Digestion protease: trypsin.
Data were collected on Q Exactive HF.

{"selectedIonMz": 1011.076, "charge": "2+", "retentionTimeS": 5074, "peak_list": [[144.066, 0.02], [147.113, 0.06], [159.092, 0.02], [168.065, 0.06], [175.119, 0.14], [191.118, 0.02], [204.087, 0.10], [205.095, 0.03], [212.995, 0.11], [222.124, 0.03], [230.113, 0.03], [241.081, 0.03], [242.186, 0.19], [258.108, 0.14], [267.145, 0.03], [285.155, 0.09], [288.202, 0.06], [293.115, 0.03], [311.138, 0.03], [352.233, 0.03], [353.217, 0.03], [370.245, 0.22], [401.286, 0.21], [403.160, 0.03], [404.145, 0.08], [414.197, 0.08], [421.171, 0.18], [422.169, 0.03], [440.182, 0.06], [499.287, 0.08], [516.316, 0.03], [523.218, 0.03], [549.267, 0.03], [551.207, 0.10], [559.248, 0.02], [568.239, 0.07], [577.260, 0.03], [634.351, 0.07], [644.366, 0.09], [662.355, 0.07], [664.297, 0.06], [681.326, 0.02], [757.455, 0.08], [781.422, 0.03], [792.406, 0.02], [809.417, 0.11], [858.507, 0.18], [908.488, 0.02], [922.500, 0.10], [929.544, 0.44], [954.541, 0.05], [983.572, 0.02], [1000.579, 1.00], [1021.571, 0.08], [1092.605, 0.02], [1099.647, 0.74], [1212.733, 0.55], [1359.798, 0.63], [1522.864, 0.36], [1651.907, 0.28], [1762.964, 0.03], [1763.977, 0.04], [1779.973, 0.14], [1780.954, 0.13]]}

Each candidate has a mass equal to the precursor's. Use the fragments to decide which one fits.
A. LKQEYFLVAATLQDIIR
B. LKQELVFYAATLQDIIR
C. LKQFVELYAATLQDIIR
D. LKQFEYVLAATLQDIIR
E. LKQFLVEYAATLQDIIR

Answer A: LKQEYFLVAATLQDIIR.

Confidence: firm, 99%
Peak identities: 175.119 is y1; 230.113 is int(QE-28); 242.186 is b2; 258.108 is int(QE); 288.202 is y2; 293.115 is int(EY); 311.138 is int(YF); 352.233 is b3-18; 353.217 is b3-17; 370.245 is b3; 401.286 is y3; 403.160 is int(QEY-18); 421.171 is int(QEY); 422.169 is int(EYF-18); 440.182 is int(EYF); 499.287 is b4; 516.316 is y4; 549.267 is int(KQEY); 568.239 is int(QEYF); 644.366 is y5; 662.355 is b5; 757.455 is y6; 781.422 is a6; 809.417 is b6; 858.507 is y7; 922.500 is b7; 929.544 is y8; 954.541 is y16^2; 1000.579 is y9; 1021.571 is b8; 1092.605 is b9; 1099.647 is y10; 1212.733 is y11; 1359.798 is y12; 1522.864 is y13; 1651.907 is y14; 1779.973 is y15